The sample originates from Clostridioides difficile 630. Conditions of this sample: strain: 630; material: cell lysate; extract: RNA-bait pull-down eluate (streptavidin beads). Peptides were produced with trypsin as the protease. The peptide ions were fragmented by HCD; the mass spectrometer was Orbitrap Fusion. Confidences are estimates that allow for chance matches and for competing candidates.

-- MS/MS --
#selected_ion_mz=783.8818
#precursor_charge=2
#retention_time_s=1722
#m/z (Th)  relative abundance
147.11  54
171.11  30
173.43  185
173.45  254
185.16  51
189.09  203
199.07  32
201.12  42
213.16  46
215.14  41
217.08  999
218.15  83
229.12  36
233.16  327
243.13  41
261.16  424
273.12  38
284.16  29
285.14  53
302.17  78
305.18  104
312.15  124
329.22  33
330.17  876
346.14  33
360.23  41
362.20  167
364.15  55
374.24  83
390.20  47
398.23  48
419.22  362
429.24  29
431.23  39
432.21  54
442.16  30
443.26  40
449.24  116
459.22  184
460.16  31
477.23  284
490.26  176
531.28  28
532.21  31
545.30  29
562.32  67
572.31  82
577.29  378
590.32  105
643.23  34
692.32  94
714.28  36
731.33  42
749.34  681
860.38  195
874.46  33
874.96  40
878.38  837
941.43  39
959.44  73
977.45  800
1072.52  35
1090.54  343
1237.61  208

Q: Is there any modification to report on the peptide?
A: Modifications to report: none.

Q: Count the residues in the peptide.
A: 16 residues long.

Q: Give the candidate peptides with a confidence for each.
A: SEIFLVEGDSAGGSAK (highly likely)

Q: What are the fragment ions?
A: y1 = 147.11 | y2 = 218.15 | y3 = 305.18 | y4 = 362.20 | y5 = 419.22 | y6 = 490.26 | y7 = 577.29 | y8 = 692.32 | y9 = 749.34 | y10 = 878.38 | y11 = 977.45 | y12 = 1090.54 | y13 = 1237.61 | b2 = 217.08 | b3 = 330.17 | b4 = 477.23 | b5 = 590.32 | y2-NH3 = 201.12 | y9-H2O = 731.33 | y10-H2O = 860.38 | y11-H2O = 959.44 | y12-H2O = 1072.52 | b2-H2O = 199.07 | b3-H2O = 312.15 | b4-H2O = 459.22 | b5-H2O = 572.31 | a2 = 189.09 | a3 = 302.17 | a4 = 449.24 | a5 = 562.32 | int(LV-CO) = 185.16 | int(LV) = 213.16 | int(EI-CO) = 215.14 | int(VE) = 229.12 | int(IF-CO) = 233.16 | int(EI) = 243.13 | int(IF) = 261.16 | int(SAGG) = 273.12 | int(IFL) = 374.24 | int(EIF) = 390.20

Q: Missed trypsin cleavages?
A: Missed cleavages: none.

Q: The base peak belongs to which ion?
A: What appears at m/z 217.08 is b2, namely the first 2 residues (SE), charge 1+.

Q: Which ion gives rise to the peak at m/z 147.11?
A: The m/z 147.11 peak is y1, meaning the last residue (K), charge 1+.